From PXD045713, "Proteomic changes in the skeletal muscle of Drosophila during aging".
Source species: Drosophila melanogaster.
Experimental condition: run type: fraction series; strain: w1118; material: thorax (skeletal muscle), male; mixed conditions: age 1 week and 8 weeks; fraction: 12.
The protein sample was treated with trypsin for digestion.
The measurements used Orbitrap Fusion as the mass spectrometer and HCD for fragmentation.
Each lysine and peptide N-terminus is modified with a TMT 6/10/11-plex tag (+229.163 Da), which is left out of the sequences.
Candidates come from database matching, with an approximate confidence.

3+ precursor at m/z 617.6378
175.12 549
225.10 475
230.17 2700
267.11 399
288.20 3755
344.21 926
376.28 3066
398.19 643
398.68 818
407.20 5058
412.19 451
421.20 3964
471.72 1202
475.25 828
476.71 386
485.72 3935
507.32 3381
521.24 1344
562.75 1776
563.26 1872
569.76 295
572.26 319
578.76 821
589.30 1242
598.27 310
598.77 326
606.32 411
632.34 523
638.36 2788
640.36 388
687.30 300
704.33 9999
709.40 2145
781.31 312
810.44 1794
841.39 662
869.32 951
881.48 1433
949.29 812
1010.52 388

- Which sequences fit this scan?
  * NMNDHEATAMMK | 99%

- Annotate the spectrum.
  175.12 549 ?
225.10 475 ?
230.17 2700 cleaved tag
267.11 399 HE internal
288.20 3755 ?
344.21 926 b(1)
376.28 3066 y(1)
398.19 643 ?
398.68 818 ?
407.20 5058 ?
412.19 451 b(5)-H2O++
421.20 3964 b(5)++
471.72 1202 ?
475.25 828 b(2)
476.71 386 b(6)-H2O++
485.72 3935 b(6)++
507.32 3381 y(2)
521.24 1344 b(7)++
562.75 1776 b(8)-H2O++
563.26 1872 b(8)-H2O++ isotope
569.76 295 ?
572.26 319 ?
578.76 821 ?
589.30 1242 b(3)
598.27 310 b(9)-H2O++
598.77 326 b(9)-H2O++ isotope
606.32 411 ?
632.34 523 ?
638.36 2788 y(3)
640.36 388 ?
687.30 300 b(4)-NH3
704.33 9999 b(4)
709.40 2145 y(4)
781.31 312 ?
810.44 1794 y(5)
841.39 662 b(5)
869.32 951 ?
881.48 1433 y(6)
949.29 812 ?
1010.52 388 y(7)

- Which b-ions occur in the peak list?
  b1, b2, b3, b4, b5, b6 and b7.

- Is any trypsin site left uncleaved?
  Missed cleavages: none.

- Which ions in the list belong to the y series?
  y1, y2, y3, y4, y5, y6 and y7.

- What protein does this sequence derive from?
  GH08677p (nmd, Q9VL02), residues 208 to 219.